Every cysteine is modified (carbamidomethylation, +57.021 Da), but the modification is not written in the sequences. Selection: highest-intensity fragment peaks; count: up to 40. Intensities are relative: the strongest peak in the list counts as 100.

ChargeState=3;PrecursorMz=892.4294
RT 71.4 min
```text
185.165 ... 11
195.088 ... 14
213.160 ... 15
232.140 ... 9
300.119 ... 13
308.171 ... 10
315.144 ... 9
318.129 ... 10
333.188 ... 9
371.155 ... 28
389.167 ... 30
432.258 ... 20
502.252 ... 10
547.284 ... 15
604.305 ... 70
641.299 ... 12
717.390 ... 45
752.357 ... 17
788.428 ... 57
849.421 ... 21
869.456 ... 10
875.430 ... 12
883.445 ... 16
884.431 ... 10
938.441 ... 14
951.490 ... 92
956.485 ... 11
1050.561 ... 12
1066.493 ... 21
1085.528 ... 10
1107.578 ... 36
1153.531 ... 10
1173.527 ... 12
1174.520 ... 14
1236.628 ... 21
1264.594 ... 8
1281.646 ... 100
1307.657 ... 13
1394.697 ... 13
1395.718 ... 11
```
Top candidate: GHITVDEWQNTSAEGVYALGDVTGR
Posterior probability: 99%
Competing matches: none
PTMs: none
Theoretical neutral mass: 2674.2623 Da
Matched intensity: 62%
Backbone bonds with an ion: 18 of 24
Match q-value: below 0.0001
Source protein: Glutathione reductase (GSR, D8LHC1)
Position in protein: 299-323
Protein's organism: Ectocarpus siliculosus
Precursor neutral mass: 2674.266 Da
Fragment matches: 232.140 y2+ | 333.188 y3+ | 432.258 y4+ | 547.284 y5+ | 604.305 y6+ | 717.390 y7+ | 788.428 y8+ | 951.490 y9+ | 1050.561 y10+ | 1107.578 y11+ | 1236.628 y12+ | 1307.657 y13+ | 1394.697 y14+ | 195.088 b2+ | 308.171 b3+ | 752.357 b7+ | 938.441 b8+ | 1066.493 b9+ | 641.299 b11++ | 315.144 internal WQ | 389.167 internal TSAE

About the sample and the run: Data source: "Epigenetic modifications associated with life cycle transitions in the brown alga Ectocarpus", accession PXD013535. The specimen is from Ectocarpus siliculosus. Sample details: strain: Ec32; material: histones from isolated nuclei; extract: acid-extracted histones, SDS-PAGE gel band, protease digest. Digestion protease: trypsin. Fragmentation: HCD; instrument: Q Exactive HF-X.